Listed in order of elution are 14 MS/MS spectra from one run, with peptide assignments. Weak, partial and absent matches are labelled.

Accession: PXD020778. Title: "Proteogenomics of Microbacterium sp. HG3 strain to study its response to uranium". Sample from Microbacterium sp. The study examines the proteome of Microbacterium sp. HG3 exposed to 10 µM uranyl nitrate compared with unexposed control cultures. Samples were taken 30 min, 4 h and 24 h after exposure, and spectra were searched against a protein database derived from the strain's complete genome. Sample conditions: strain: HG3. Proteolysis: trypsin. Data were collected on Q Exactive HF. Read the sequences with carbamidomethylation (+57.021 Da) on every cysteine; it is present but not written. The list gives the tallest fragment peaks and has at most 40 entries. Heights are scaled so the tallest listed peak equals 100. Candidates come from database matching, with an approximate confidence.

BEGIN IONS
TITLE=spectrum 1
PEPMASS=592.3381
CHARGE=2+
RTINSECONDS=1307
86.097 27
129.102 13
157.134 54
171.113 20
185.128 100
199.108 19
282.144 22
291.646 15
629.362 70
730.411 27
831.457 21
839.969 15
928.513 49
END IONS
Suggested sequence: ALAPTTPATAAAK (90%)
Chemical formula: C52H90N14O17
Mass error: +0.7 ppm
Backbone bonds with an ion: 5 of 12
Marked peaks: 629.36: y7, 730.41: y8 +T, 831.46: y9 +T, 928.51: y10 +P, 185.13: b2 +AL, 129.10: y1-H2O, 157.13: a2, 171.11: int(PT-CO), 199.11: int(PT), 86.10: imm L/I

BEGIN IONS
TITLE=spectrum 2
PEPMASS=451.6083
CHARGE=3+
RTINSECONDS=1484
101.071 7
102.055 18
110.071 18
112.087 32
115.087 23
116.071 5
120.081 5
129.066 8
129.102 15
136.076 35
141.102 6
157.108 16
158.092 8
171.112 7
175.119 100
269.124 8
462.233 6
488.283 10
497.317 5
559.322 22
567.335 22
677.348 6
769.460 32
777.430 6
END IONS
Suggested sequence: RALSRPLAALER (90%)
Chemical formula: C58H105N21O16
Mass error: -1.3 ppm
Backbone bonds with an ion: 4 of 11
Marked peaks: 175.12: y1 +R, 488.28: y4 +ALE, 559.32: y5 +A, 769.46: y7 +PL, 157.11: y1-H2O, 158.09: y1-NH3, 567.34: b5-NH3, 102.06: imm E, 112.09: imm R-NH3

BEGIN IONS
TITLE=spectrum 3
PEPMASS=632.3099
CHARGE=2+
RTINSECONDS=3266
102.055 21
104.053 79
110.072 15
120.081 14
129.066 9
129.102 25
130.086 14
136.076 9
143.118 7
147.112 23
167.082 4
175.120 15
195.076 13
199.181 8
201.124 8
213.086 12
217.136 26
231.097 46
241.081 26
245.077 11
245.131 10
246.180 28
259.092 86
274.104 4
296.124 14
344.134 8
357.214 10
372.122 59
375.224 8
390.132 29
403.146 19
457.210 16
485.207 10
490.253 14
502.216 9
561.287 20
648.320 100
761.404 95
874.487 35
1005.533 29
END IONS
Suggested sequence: EEMLLSADEVK (99%)
Chemical formula: C53H90N12O21S
Mass error: -0.9 ppm
Backbone bonds with an ion: 9 of 10
Marked peaks: 147.11: y1 +K, 246.18: y2 +V, 375.22: y3 +E, 490.25: y4 +D, 561.29: y5 +A, 648.32: y6 +S, 761.40: y7 +L, 874.49: y8 +L, 1005.53: y9 +M, 259.09: b2 +EE, 390.13: b3 +M, 129.10: y1-H2O, 130.09: y1-NH3, 357.21: y3-H2O, 241.08: b2-H2O, 372.12: b3-H2O, 485.21: b4-H2O, 102.06: a1, 231.10: a2, 201.12: int(LS), 217.14: int(ML-CO), 245.08: int(DE), 245.13: int(ML), 274.10: int(SAD), 403.15: int(SADE), 104.05: imm M

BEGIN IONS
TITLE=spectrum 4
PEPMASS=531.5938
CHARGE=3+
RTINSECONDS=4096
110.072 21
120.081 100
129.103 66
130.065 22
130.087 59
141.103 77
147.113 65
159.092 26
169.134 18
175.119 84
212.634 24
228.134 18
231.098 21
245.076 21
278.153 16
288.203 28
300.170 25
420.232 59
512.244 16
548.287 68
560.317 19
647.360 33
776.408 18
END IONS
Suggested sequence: IWTEATDEVQAAMK (99%)
Chemical formula: C69H109N17O24S
Mass error: +2.7 ppm
Backbone bonds with an ion: 7 of 13
Marked peaks: 147.11: y1 +K, 278.15: y2 +M, 420.23: y4 +AA, 548.29: y5 +Q, 647.36: y6 +V, 776.41: y7 +E, 300.17: b2 +IW, 129.10: y1-H2O, 130.09: y1-NH3, 512.24: b4-H2O, 228.13: int(VQ), 231.10: int(TE), 245.08: int(DE), 159.09: imm W

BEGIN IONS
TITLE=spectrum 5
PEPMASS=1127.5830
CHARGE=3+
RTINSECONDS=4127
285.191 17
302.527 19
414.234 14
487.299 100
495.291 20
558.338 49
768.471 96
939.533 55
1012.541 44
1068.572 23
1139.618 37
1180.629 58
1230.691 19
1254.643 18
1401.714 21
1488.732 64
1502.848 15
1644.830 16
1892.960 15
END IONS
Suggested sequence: AAGLTVEDVRPAPGPAYAGVSFDAEGNPIAPSKR (90%)
Chemical formula: C149H234N42O48
Mass error: +3.3 ppm
Backbone bonds with an ion: 13 of 33
Marked peaks: 487.30: y4, 558.34: y5 +A, 768.47: y7 +PI, 939.53: y9 +GN, 1068.57: y10 +E, 1139.62: y11 +A, 1254.64: y12 +D, 1401.71: y13 +F, 1488.73: y14 +S, 1644.83: y16 +GV, 414.23: b5, 1012.54: b10, 1180.63: b12 +PA, 1892.96: b20, 495.29: b6-H2O

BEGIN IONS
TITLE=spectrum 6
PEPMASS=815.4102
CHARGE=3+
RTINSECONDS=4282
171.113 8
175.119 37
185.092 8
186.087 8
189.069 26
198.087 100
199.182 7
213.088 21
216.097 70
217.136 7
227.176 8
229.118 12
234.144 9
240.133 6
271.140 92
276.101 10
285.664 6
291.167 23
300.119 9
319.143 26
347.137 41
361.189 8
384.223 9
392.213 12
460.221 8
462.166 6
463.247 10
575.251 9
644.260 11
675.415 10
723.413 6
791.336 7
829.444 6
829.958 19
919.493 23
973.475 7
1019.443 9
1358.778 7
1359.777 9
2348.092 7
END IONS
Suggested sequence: ASGMIDPDPSDAPTRPILFATGSK (90%)
Chemical formula: C106H170N28O36S
Mass error: +1.4 ppm
Backbone bonds with an ion: 10 of 23
Marked peaks: 234.14: y2 +SK, 291.17: y3 +G, 392.21: y4 +T, 463.25: y5 +A, 1358.78: y13, 829.44: y16++ +PSD, 216.10: b3 +ASG, 347.14: b4 +M, 460.22: b5 +I, 575.25: b6 +D, 198.09: b3-H2O, 319.14: a4, 185.09: int(PS), 189.07: int(GM), 199.18: int(IL-CO), 213.09: int(DP), 227.18: int(IL), 229.12: int(ID), 276.10: int(SGM), 300.12: int(DPS), 1359.78: y13 iso1

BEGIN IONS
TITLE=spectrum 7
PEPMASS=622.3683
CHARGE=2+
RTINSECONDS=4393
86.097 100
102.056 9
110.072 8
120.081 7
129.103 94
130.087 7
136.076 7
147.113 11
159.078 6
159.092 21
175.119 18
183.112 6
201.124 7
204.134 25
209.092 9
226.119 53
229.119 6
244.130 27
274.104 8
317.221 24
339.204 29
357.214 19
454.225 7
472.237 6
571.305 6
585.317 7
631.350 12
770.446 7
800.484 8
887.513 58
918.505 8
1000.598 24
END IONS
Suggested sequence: DKLSAIEAVLGK (99%)
Chemical formula: C55H98N14O18
Mass error: +3.0 ppm
Backbone bonds with an ion: 6 of 11
Marked peaks: 147.11: y1 +K, 204.13: y2 +G, 317.22: y3 +L, 800.48: y8, 887.51: y9 +S, 1000.60: y10 +L, 244.13: b2 +DK, 357.21: b3 +L, 129.10: y1-H2O, 130.09: y1-NH3, 226.12: b2-H2O, 339.20: b3-H2O, 159.08: int(SA), 183.11: int(LS-H2O), 201.12: int(LS), 86.10: imm L/I, 102.06: imm E

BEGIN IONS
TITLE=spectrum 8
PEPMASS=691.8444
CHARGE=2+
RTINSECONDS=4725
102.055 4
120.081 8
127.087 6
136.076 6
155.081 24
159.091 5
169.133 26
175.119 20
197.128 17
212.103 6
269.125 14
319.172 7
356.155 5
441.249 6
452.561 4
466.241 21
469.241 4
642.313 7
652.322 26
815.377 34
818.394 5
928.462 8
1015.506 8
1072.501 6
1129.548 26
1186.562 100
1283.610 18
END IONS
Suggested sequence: VPGGGSLYWFSGR (99%)
Chemical formula: C65H91N17O17
Mass error: -2.6 ppm
Backbone bonds with an ion: 11 of 12
Marked peaks: 175.12: y1 +R, 319.17: y3 +SG, 466.24: y4 +F, 652.32: y5 +W, 815.38: y6 +Y, 928.46: y7 +L, 1015.51: y8 +S, 1072.50: y9 +G, 1129.55: y10 +G, 1186.56: y11 +G, 1283.61: y12 +P, 642.31: y12++, 197.13: b2 +VP, 169.13: a2, 127.09: int(PG-CO), 155.08: int(PG), 212.10: int(PGG), 269.13: int(PGGG), 356.16: int(PGGGS), 469.24: int(PGGGSL), 120.08: imm F, 136.08: imm Y, 159.09: imm W

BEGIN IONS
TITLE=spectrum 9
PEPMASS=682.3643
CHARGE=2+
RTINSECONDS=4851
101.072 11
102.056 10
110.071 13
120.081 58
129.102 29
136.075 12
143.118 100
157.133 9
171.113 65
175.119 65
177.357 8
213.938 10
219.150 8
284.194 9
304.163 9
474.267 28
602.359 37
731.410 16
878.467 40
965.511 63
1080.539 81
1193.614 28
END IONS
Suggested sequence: GLLDSFEKGLER (99%)
Chemical formula: C60H98N16O20
Mass error: -0.2 ppm
Backbone bonds with an ion: 9 of 11
Marked peaks: 175.12: y1 +R, 304.16: y2 +E, 474.27: y4 +GL, 602.36: y5 +K, 731.41: y6 +E, 878.47: y7 +F, 965.51: y8 +S, 1080.54: y9 +D, 1193.61: y10 +L, 171.11: b2 +GL, 284.19: b3 +L, 143.12: a2, 102.06: imm E, 120.08: imm F

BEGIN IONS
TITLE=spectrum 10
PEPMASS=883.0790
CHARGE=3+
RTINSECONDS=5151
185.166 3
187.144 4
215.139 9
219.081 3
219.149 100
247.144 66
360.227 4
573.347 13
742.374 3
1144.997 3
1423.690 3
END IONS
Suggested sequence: FVLTDSNCATDWESVYADRLER (60%)
Marked peaks: 573.35: y4, 1423.69: y11, 247.14: b2 +FV, 360.23: b3 +L, 742.37: y6-NH3, 219.15: a2, 187.14: int(LT-CO), 215.14: int(LT)

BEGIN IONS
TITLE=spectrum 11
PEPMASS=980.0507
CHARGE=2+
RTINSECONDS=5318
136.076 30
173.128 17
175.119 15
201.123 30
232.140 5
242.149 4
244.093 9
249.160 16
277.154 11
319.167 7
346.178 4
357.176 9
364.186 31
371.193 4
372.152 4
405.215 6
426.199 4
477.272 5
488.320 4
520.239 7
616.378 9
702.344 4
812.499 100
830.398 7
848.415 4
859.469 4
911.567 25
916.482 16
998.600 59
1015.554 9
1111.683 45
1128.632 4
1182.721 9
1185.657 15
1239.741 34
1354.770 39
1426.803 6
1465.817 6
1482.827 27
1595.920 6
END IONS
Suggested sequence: TVYLQDGALSVPVGATLVR (99%)
Chemical formula: C88H147N23O27
Mass error: +1.6 ppm
Backbone bonds with an ion: 13 of 18
Marked peaks: 175.12: y1 +R, 488.32: y4 +TLV, 616.38: y6 +GA, 812.50: y8 +PV, 911.57: y9 +V, 998.60: y10 +S, 1111.68: y11 +L, 1182.72: y12 +A, 1239.74: y13 +G, 1354.77: y14 +D, 1482.83: y15 +Q, 1595.92: y16 +L, 201.12: b2 +TV, 364.19: b3 +Y, 477.27: b4 +L, 848.42: b8, 346.18: b3-H2O, 702.34: b6-H2O, 830.40: b8-H2O, 173.13: a2, 242.15: int(LQ), 244.09: int(QD), 249.16: int(YL-CO), 277.15: int(YL), 357.18: int(LQD), 372.15: int(QDGA), 405.22: int(YLQ), 520.24: int(YLQD), 136.08: imm Y
Apparently also in the isolation window: LEQYAGLGLVGGATGELVGR/2 at m/z 980.52, with 232.14: y2, 371.19: b3, 859.47: y9, 916.48: y10, 1015.55: y11, 1128.63: y12, 1185.66: y13, 1426.80: y16

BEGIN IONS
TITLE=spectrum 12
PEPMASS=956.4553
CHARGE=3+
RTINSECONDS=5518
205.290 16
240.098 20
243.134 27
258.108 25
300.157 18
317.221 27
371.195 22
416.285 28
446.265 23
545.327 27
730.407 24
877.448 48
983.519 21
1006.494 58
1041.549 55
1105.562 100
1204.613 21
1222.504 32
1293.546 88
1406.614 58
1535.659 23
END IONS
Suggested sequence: MTTTSHFDSVDALEQVVEM[+15.9949]GQVEGIK (90%)
Chemical formula: C121H195N31O45S2
Mass error: +2.6 ppm
Backbone bonds with an ion: 12 of 25
Marked peaks: 317.22: y3 +GIK, 446.27: y4 +E, 545.33: y5 +V, 730.41: y7 +GQ, 877.45: y8 +M[+15.9949], 1006.49: y9 +E, 1105.56: y10 +V, 1204.61: y11 +V, 1222.50: b11, 1293.55: b12 +A, 1406.61: b13 +L, 1535.66: b14 +E, 240.10: int(EQ-H2O), 243.13: int(LE), 258.11: int(EQ), 300.16: int(DAL), 371.20: int(LEQ)

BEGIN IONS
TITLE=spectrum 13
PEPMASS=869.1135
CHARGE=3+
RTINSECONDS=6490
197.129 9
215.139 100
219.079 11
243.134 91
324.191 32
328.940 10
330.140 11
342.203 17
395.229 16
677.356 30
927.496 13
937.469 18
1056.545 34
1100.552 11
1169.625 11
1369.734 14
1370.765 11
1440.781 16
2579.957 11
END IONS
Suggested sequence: EIVAM[+15.9949]SGNAYLASLIEHLSSQTVR (90%)
Chemical formula: C112H185N31O38S
Mass error: -1.2 ppm
Backbone bonds with an ion: 8 of 23
Marked peaks: 677.36: y6, 927.50: y8 +HL, 1056.55: y9 +E, 1169.63: y10 +I, 1369.73: y12 +SL, 1440.78: y13 +A, 243.13: b2 +EI, 342.20: b3 +V, 324.19: b3-H2O, 395.23: b4-H2O, 215.14: a2, 219.08: int(AM[+15.9949]), 330.14: int(SGNA)

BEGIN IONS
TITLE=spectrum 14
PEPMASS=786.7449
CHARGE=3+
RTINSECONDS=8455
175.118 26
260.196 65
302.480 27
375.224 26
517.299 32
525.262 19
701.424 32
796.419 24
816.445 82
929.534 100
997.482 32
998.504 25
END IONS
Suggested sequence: TPGAAVEGLSGGMSTLIDALAADLK (90%)
Chemical formula: C101H172N26O36S
Mass error: -0.8 ppm
Backbone bonds with an ion: 8 of 24
Marked peaks: 260.20: y2 +LK, 375.22: y3 +D, 517.30: y5 +AA, 701.42: y7 +AL, 816.45: y8 +D, 929.53: y9 +I, 796.42: b9, 997.48: b12 +SGG